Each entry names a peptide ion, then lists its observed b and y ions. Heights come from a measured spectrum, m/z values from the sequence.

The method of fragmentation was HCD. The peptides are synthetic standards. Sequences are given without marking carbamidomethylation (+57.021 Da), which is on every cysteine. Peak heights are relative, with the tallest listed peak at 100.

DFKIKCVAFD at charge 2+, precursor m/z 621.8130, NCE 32
-----
* 134.045 -> 15 y1;
* 263.103 -> 20 b2;
* 281.113 -> 100 y2;
* 352.150 -> 7 y3;
* 391.198 -> 15 b3;
* 396.707 -> 6 b6++;
* 446.241 -> 5 b7++;
* 451.219 -> 2 y4;
* 481.760 -> 15 b8++;
* 490.765 -> 28 y8++;
* 504.282 -> 31 b4;
* 555.294 -> 14 b9++;
* 564.299 -> 15 y9++;
* 611.249 -> 5 y5;
* 632.377 -> 5 b5;
* 739.344 -> 25 y6;
* 792.407 -> 6 b6;
* 852.428 -> 20 y7;
* 891.476 -> 9 b7;
* 962.513 -> 34 b8;
* 980.523 -> 13 y8;
* 1109.581 -> 2 b9
-----

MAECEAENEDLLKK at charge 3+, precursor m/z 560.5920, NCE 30
-----
* 147.113 -> 53 y1;
* 203.085 -> 59 b2;
* 275.208 -> 8 y2;
* 332.127 -> 37 b3;
* 492.158 -> 36 b4;
* 621.201 -> 74 b5;
* 674.824 -> 32 y11++;
* 692.238 -> 66 b6;
* 739.346 -> 19 y12++;
* 774.864 -> 37 y13++;
* 821.280 -> 45 b7;
* 859.488 -> 100 y7;
* 988.531 -> 51 y8;
* 1059.568 -> 37 y9;
* 1188.611 -> 15 y10
-----

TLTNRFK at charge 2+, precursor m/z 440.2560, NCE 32
-----
* 147.113 -> 4 y1;
* 215.139 -> 16 b2;
* 294.181 -> 2 y2;
* 333.190 -> 10 y5++;
* 367.203 -> 5 b6++;
* 389.732 -> 12 y6++;
* 450.282 -> 2 y3;
* 564.325 -> 13 y4;
* 586.331 -> 3 b5;
* 665.373 -> 100 y5;
* 733.399 -> 2 b6;
* 778.457 -> 6 y6
-----

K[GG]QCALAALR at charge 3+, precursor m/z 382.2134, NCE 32
-----
* 175.119 -> 31 y1;
* 186.106 -> 1 b2++;
* 266.121 -> 3 b3++;
* 272.184 -> 2 y5++;
* 288.203 -> 13 y2;
* 301.639 -> 1 b4++;
* 359.240 -> 35 y3;
* 371.204 -> 8 b2;
* 430.277 -> 100 y4;
* 531.234 -> 16 b3;
* 543.361 -> 37 y5;
* 602.271 -> 20 b4;
* 614.398 -> 10 y6;
* 715.356 -> 3 b5;
* 774.429 -> 6 y7
-----

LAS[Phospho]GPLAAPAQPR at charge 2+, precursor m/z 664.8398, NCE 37
-----
* 175.119 -> 5 y1;
* 185.128 -> 6 b2;
* 272.172 -> 17 y2;
* 352.127 -> 3 b3;
* 400.230 -> 3 y3;
* 460.769 -> 3 y9++;
* 471.267 -> 4 y4;
* 568.320 -> 100 y5;
* 639.357 -> 85 y6;
* 710.394 -> 77 y7;
* 823.478 -> 36 y8;
* 920.531 -> 36 y9;
* 977.553 -> 15 y10
-----